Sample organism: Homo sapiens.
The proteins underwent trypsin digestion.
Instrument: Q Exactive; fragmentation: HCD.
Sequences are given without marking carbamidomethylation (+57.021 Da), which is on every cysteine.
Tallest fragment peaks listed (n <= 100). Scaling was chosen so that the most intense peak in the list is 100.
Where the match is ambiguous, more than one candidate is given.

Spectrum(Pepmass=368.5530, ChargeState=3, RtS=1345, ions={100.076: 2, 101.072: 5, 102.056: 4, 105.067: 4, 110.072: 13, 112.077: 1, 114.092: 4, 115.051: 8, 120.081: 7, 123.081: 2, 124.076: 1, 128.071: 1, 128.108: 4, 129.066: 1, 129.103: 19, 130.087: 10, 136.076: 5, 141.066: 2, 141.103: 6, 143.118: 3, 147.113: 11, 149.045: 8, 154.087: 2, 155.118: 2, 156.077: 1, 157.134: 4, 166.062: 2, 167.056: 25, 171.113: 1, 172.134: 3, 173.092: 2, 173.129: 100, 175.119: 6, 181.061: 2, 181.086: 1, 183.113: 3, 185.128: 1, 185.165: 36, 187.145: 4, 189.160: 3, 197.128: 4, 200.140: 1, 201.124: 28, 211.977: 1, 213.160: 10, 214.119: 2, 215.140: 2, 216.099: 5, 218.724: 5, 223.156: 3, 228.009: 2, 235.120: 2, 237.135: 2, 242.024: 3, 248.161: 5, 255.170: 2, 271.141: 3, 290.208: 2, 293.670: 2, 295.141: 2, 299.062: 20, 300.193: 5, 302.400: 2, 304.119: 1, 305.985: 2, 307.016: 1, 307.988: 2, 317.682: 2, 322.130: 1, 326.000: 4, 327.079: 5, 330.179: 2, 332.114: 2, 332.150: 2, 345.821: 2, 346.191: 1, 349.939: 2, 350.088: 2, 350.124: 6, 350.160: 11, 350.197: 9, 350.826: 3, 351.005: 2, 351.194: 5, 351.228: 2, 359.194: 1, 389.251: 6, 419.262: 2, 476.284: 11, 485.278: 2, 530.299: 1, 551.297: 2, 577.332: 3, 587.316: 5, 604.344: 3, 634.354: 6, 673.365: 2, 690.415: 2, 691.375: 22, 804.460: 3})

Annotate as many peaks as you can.
147.113,y1+ +K
389.251,y2+ +K(+114.04)
476.284,y3+ +S
604.344,y4+ +Q
691.375,y5+ +S
346.191,y5++
804.460,y6+ +L
201.124,b2+ +SL
300.193,b3+ +V
129.103,y1-H2O+
130.087,y1-NH3+
587.316,y4-NH3+
293.670,y4-H2O++
673.365,y5-H2O+
183.113,b2-H2O+
173.129,a2+
101.072,imm Q

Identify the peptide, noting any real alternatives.
* SLVLSQSK(+114.04)K: confident